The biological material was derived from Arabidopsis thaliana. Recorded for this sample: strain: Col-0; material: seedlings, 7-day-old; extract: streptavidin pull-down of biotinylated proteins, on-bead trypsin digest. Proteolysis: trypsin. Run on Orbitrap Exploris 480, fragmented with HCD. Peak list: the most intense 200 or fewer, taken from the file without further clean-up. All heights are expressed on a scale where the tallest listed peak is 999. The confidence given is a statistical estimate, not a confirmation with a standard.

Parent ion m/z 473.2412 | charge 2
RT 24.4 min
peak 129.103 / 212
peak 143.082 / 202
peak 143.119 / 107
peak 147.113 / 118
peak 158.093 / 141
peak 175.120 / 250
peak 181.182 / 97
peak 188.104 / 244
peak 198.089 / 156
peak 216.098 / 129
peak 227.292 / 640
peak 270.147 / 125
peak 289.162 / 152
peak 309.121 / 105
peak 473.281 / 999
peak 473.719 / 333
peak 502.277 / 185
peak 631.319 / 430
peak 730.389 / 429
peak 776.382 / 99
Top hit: NTVENVNR
Conf.: high
Lower-ranked matches: n/a
Modified residues: none
Precursor error: +0.3 ppm
Explained intensity: 41%
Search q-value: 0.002
Precursor neutral mass: 944.468 Da
Order not shown by the fragments: N1-T2, N5-V6
Peak identities: y5 at 631.319, y6 at 730.389, y1 at 175.120, a2 at 188.104, y4 at 502.277, b2-H2O at 198.089, y2 at 289.162, y1-NH3 at 158.093, b2 at 216.098